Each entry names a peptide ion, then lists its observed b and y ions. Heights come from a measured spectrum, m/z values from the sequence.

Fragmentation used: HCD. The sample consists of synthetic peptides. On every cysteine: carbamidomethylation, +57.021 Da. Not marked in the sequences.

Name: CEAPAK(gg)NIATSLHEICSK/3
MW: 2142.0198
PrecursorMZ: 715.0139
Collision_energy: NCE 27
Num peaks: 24
147.1128 90 y1
234.1448 50 y2
290.0805 470 b2
361.1176 490 b3
387.1842 70 y6²⁺
394.1755 80 y3
487.2422 50 y8²⁺
507.2596 50 y4
535.2584 30 b9²⁺
537.7661 30 y9²⁺
573.2846 60 y10²⁺
629.2982 30 b11²⁺
636.3021 80 y5
686.8481 70 y12²⁺
773.3610 180 y6
807.9171 130 y13²⁺
843.4356 80 y14²⁺
886.4451 60 y7
891.9620 999 y15²⁺
927.4805 500 y16²⁺
973.4772 100 y8
1074.5248 200 y9
1145.5619 180 y10
1372.6890 40 y12

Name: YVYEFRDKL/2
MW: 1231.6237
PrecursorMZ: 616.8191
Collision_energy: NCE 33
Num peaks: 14
132.1019 10 y1
260.1969 20 y2
263.1390 210 b2
426.2024 20 b3
485.7533 130 y7²⁺
531.3250 30 y4
535.2875 40 y8²⁺
678.3933 260 y5
807.4359 240 y6
858.4145 20 b6
970.4993 999 y7
973.4414 20 b7
1069.5676 110 y8
1101.5364 10 b8

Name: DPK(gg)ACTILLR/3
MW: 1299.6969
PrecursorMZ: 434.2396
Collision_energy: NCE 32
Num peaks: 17
175.1190 220 y1
201.1472 20 y3²⁺
213.0870 40 b2
228.1161 20 b3²⁺
263.6346 20 b4²⁺
288.2030 250 y2
343.6500 10 b5²⁺
401.2871 999 y3
455.2249 90 b3
514.3712 300 y4
526.2620 90 b4
593.3423 30 y9²⁺
615.4188 180 y5
686.2927 40 b5
775.4495 50 y6
787.3403 70 b6
846.4866 50 y7

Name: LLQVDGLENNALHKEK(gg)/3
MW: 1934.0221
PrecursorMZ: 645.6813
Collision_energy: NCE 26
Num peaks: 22
227.1754 310 b2
261.1557 80 y1
355.2340 310 b3
384.7218 10 y5²⁺
390.1983 40 y2
454.3024 40 b4
477.2618 10 y7²⁺
518.2933 100 y3
534.2833 60 y8²⁺
569.3293 30 b5
598.8046 200 y9²⁺
655.3522 180 y4
683.8573 400 y11²⁺
741.3708 829 y12²⁺
768.4363 50 y5
790.9050 999 y13²⁺
839.4734 30 y6
854.9343 829 y14²⁺
911.4763 120 y15²⁺
953.5163 20 y7
1067.5592 30 y8
1196.6018 30 y9

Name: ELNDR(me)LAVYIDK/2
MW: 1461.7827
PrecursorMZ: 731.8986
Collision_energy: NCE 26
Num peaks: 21
147.1128 450 y1
243.1339 40 b2
262.1397 999 y2
375.2238 370 y3
463.2587 60 b8²⁺
472.2038 70 b4
496.3004 210 y8²⁺
538.2871 480 y4
544.7904 200 b9²⁺
601.3324 120 b10²⁺
610.8353 50 y10²⁺
637.3555 100 y5
658.8459 40 b11²⁺
667.3774 210 y11²⁺
755.4046 50 b6
826.4418 170 b7
925.5101 829 b8
991.5935 150 y8
1088.5735 779 b9
1201.6576 749 b10
1316.6844 759 b11

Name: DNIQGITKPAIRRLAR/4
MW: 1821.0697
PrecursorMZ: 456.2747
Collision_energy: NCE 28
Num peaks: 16
230.0771 400 b2
318.2103 10 y8³⁺
343.1612 90 b3
360.9086 10 y9³⁺
394.5912 110 y10³⁺
432.2859 70 y11³⁺
451.2930 999 y12³⁺
476.8118 110 y8²⁺
493.9792 569 y13³⁺
531.6739 410 y14³⁺
540.8593 30 y9²⁺
569.6882 20 y15³⁺
591.3831 140 y10²⁺
647.9251 20 y11²⁺
676.4359 150 y12²⁺
740.4651 30 y13²⁺

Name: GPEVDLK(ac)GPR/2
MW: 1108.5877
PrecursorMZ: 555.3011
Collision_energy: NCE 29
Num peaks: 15
155.0815 380 b2
175.1190 20 y1
272.1717 50 y2
284.1241 589 b3
329.1932 380 y3
383.1925 100 b4
498.2195 60 b5
499.2987 240 y4
526.7904 220 y9²⁺
611.3035 30 b6
612.3828 300 y5
727.4097 999 y6
781.4091 40 b7
826.4781 619 y7
955.5208 390 y8

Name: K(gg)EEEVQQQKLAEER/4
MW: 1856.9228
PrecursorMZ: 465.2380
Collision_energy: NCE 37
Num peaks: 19
175.1190 400 y1
304.1616 609 y2
372.1878 230 b2
373.2138 60 y6²⁺
433.2041 340 y3
496.2547 20 y12³⁺
501.2303 240 b3
504.2412 999 y4
539.2689 30 y13³⁺
565.3016 70 y9²⁺
614.8359 80 y10²⁺
617.3253 999 y5
630.2729 380 b4
679.3572 40 y11²⁺
729.3414 100 b5
745.4203 519 y6
873.4789 290 y7
1001.5374 160 y8
1129.5961 30 y9

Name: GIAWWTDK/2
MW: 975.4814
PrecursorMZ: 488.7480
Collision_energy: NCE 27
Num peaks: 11
147.1128 40 y1
171.1128 430 b2
242.1499 100 b3
262.1397 60 y2
363.1874 140 y3
368.1767 30 y5²⁺
403.6952 50 y6²⁺
428.2292 20 b4
549.2667 390 y4
735.3461 370 y5
806.3832 999 y6

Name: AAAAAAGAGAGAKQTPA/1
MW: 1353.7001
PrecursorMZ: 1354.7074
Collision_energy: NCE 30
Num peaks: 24
187.1077 50 y2
214.1186 80 b3
285.1557 120 b4
288.1554 30 y3
356.1928 290 b5
416.2140 40 y4
427.2299 390 b6
484.2514 190 b7
544.3090 140 y5
555.2885 380 b8
612.3100 160 b9
672.3675 120 y7
683.3471 400 b10
800.4261 140 y9
811.4057 130 b12
928.4847 240 y11
939.5007 160 b13
999.5218 160 y12
1067.5592 749 b14
1070.5588 100 y13
1141.5961 80 y14
1168.6069 999 b15
1212.6332 90 y15
1265.6597 40 b16

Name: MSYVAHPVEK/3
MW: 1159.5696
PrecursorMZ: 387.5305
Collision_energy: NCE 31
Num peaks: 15
147.1128 100 y1
219.0798 60 b2
236.6419 90 y4²⁺
276.1554 190 y2
305.1714 80 y5²⁺
340.6899 80 y6²⁺
375.2238 70 y3
382.1431 20 b3
390.2242 120 y7²⁺
471.7558 70 y8²⁺
472.2766 999 y4
515.2719 50 y9²⁺
609.3355 140 y5
680.3726 430 y6
779.4410 370 y7

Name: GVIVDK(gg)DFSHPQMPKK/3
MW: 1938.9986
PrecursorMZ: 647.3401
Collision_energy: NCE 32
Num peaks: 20
147.1128 270 y1
157.0972 270 b2
270.1812 440 b3
275.2078 80 y2
364.7098 100 y6²⁺
372.2605 490 y3
433.2393 40 y7²⁺
503.3010 150 y4
550.2895 70 y9²⁺
607.8030 80 y10²⁺
631.3596 60 y5
728.4124 889 y6
728.8719 450 y11²⁺
786.3854 999 y12²⁺
835.9196 899 y13²⁺
865.4713 120 y7
892.4616 390 y14²⁺
952.5033 180 y8
1099.5717 130 y9
1214.5986 170 y10

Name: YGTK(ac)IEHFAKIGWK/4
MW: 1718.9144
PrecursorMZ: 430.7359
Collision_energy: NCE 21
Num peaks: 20
147.1128 30 y1
221.0921 90 b2
252.1525 50 y4²⁺
329.5239 20 y8³⁺
390.2136 70 y3
410.2328 30 y10³⁺
425.2527 50 y7²⁺
444.2433 10 b11³⁺
466.9346 150 y11³⁺
493.7822 120 y8²⁺
500.6172 440 y12³⁺
503.2976 50 y4
519.6243 999 y13³⁺
558.3035 80 y9²⁺
609.3193 20 b10²⁺
614.8455 170 y10²⁺
699.8983 170 y11²⁺
702.4297 10 y6
849.4981 10 y7
1089.5364 10 b9

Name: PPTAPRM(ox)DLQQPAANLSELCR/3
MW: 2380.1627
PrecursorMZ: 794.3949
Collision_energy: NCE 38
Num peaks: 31
175.1190 200 y1
195.1128 70 b2
296.1605 80 b3
335.1496 70 y2
367.1976 100 b4
441.7105 120 b8²⁺
448.2337 200 y3
498.2526 30 b9²⁺
562.2819 110 b10²⁺
565.7848 60 y10²⁺
577.2762 110 y4
620.3515 10 b6
626.3112 120 b11²⁺
664.3083 390 y5
710.3561 30 b13²⁺
767.3868 10 b7
777.3923 230 y6
882.4138 70 b8
891.4353 350 y7
962.4724 539 y8
967.4755 60 b18²⁺
995.4979 30 b9
1033.5095 320 y9
1094.0359 40 y19²⁺
1123.5564 80 b10
1130.5623 999 y10
1142.5623 40 y20²⁺
1251.6150 60 b11
1258.6208 90 y11
1386.6794 20 y12
1499.7634 50 y13